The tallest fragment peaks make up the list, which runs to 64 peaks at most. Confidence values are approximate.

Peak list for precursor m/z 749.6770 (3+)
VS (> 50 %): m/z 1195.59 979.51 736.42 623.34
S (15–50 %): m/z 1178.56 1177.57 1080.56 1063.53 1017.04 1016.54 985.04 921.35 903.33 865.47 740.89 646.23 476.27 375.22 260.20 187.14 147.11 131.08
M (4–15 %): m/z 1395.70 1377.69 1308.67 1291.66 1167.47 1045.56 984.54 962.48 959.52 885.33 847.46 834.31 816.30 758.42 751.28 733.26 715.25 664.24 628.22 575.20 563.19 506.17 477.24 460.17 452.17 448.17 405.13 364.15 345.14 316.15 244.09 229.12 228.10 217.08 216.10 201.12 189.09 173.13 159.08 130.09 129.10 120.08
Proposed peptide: ASSSDDTSTSLDTNELFTDLK
Probability: 99%
Share of listed intensity explained: 79%
Bond coverage: 17 of 20
Observed mass: 2246.009 Da
Peak labels: 147.11 -> y_1 +K, 260.20 -> y_2 +L, 375.22 -> y_3 +D, 476.27 -> y_4 +T, 623.34 -> y_5 +F, 736.42 -> y_6 +L, 865.47 -> y_7 +E, 979.51 -> y_8 +N, 1080.56 -> y_9 +T, 1195.59 -> y_10 +D, 1308.67 -> y_11 +L, 1395.70 -> y_12 +S, 159.08 -> b_2 +AS, 448.17 -> b_5 +SSD, 563.19 -> b_6 +D, 664.24 -> b_7 +T, 751.28 -> b_8 +S, 1167.47 -> b_12, 129.10 -> y_1-H2O, 130.09 -> y_1-NH3, 847.46 -> y_7-H2O, 962.48 -> y_8-NH3, 1063.53 -> y_9-NH3, 1177.57 -> y_10-H2O, 1178.56 -> y_10-NH3, 1377.69 -> y_12-H2O, 228.10 -> b_3-H2O, 646.23 -> b_7-H2O, 733.26 -> b_8-H2O, 834.31 -> b_9-H2O, 921.35 -> b_10-H2O, 131.08 -> a_2, 173.13 -> int SL-CO, 189.09 -> int TS, 201.12 -> int SL, 216.10 -> int TN, 217.08 -> int DT, 229.12 -> int LD, 244.09 -> int NE, 316.15 -> int SLD, 345.14 -> int TNE, 364.15 -> int FTD, 405.13 -> int SSDD, 460.17 -> int DTNE, 477.24 -> int LFTD, 120.08 -> Imm-F

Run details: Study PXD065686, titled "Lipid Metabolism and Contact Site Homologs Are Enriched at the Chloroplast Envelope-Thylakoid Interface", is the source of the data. The sample analysed here came from Lathyrus oleraceus. Sample conditions: material: chloroplast membrane fraction; extract: sucrose gradient membrane fraction, in-gel tryptic digest. Digestion of the proteins employed trypsin. The mass spectrometer was Orbitrap Eclipse.